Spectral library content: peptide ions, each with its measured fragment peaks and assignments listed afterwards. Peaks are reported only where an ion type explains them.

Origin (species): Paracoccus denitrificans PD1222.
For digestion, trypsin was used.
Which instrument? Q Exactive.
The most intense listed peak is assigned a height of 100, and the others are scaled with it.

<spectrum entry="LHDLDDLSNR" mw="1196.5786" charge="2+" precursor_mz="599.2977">
<mz>86.097 110.072 158.093 175.120 223.156 251.151 253.094 289.162 366.177 376.192 489.278 533.748 542.754 586.294 604.307 719.332 832.414 930.422 947.444</mz>
<intensity>33 81 4 26 35 100 33 3 28 4 35 5 61 11 20 14 34 4 94</intensity>
<ion>"immonium L/I" "immonium H" "y_1-NH3" "y_1" "a_2" "b_2" "internal-HD" "y_2" "b_3" "y_3" "y_4" "y_9-H2O++" "y_9++" "y_5-H2O" "y_5" "y_6" "y_7" "y_8-NH3" "y_8"</ion>
</spectrum>
Probability: 99%

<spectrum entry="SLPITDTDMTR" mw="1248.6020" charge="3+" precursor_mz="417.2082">
<mz>88.040 104.053 158.092 173.129 175.119 201.123 259.141 276.167 294.181 298.175 312.192 407.207 427.219 522.237 623.285 738.309 821.341 839.357 952.434</mz>
<intensity>14 12 6 100 42 21 6 22 7 5 7 32 15 19 9 4 9 17 6</intensity>
<ion>"immonium D" "immonium M" "y_1-NH3" "a_2" "y_1" "b_2" "y_2-NH3" "y_2" "internal-PIT-H2O" "b_3" "internal-PIT" "y_3" "internal-PITD" "y_4" "y_5" "y_6" "y_7-H2O" "y_7" "y_8"</ion>
</spectrum>
Probability: 99%

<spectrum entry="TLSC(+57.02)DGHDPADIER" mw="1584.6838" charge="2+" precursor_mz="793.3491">
<mz>175.119 187.144 215.139 302.173 417.246 686.284 700.365 815.385 886.345 1009.468</mz>
<intensity>32 46 12 7 37 43 100 13 24 13</intensity>
<ion>"y_1" "a_2" "b_2" "b_3" "y_3" "y_12++" "y_6" "y_7" "b_8" "y_9"</ion>
</spectrum>
Probability: 99%